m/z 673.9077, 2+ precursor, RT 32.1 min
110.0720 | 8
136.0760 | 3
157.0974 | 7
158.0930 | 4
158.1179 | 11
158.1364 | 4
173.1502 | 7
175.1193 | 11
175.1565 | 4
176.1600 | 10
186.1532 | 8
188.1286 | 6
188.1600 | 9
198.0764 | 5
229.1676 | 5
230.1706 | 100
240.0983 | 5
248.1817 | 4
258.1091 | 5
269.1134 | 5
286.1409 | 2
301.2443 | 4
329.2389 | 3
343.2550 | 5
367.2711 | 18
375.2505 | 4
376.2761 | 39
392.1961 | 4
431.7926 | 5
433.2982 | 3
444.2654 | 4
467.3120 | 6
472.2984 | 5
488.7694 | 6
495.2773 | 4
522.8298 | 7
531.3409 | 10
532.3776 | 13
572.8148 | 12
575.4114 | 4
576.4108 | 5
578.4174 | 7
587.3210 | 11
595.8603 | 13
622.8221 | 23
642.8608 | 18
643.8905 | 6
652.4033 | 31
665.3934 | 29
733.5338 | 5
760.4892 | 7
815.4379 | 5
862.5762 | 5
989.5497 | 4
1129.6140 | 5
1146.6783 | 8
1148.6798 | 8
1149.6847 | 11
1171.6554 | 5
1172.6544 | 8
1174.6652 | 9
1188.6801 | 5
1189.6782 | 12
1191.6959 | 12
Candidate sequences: {"(+229.16)-LEDIDRK(+229.16)": "60%", "(+229.16)-VEELDRK(+229.16)": "30%"}
The fragments do not clearly separate these candidates.
Peak labels under the best match:
tag ion 230.1706
y1 376.2761
p-NH3++ 665.3934
y2 532.3776
b3 587.3210
y4 760.4892
b5 815.4379
b1 343.2550
b2 472.2984

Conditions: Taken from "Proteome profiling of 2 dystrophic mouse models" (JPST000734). Origin (species): Mus musculus. Conditions of this sample: strain: C57BL/6 background; material: tibialis anterior muscle; health: mixed: healthy and Duchenne muscular dystrophy models; time: 16 weeks of age; multiplexed genotypes: wild type, mdx, mdx52 (3 mice each); fraction: IEF fraction 50. Cleavage enzyme: trypsin. Measured on Q Exactive (HCD).